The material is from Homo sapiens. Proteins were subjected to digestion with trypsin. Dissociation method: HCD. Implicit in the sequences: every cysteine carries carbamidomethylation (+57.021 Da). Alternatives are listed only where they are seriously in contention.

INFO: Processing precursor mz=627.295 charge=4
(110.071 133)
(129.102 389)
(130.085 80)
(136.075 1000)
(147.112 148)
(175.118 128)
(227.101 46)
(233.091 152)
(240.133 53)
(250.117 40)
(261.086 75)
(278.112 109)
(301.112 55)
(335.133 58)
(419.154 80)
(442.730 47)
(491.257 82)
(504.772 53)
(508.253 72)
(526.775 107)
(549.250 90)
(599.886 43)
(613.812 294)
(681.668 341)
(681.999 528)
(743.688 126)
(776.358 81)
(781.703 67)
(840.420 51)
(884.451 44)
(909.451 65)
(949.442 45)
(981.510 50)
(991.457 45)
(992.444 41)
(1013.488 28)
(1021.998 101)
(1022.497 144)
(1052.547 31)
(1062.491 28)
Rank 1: YNGEPEHIERNDAPHKNTQEK - 0.90
Formula: C105H160N34O38
Monoisotopic mass: 2505.1633 Da
Explained intensity: 76%
Cleavages seen: 9 of 20
Protein: Delta(14)-sterol reductase LBR (LBR, Q14739)
Taxon: Homo sapiens
Order not shown by the fragments: P5-H7, I8-D12, H15-E20
What each peak is: 110.071: H immonium; 129.102: y1-H2O; 130.085: y1-NH3; 136.075: Y immonium; 147.112: y1; 227.101: int EP; 250.117: a2; 261.086: b2-NH3; 278.112: b2; 301.112: int NGE; 335.133: b3; 442.730: y7^2; 491.257: y8^2; 526.775: y9^2; 681.668: y17^3; 681.999: y17^3 isotope; 743.688: y19^3; 781.703: y20^3; 840.420: y14^2; 884.451: y7; 981.510: y8; 992.444: b17-H2O^2; 1013.488: y17-NH3^2; 1021.998: y17^2; 1022.497: y17^2 isotope; 1052.547: y9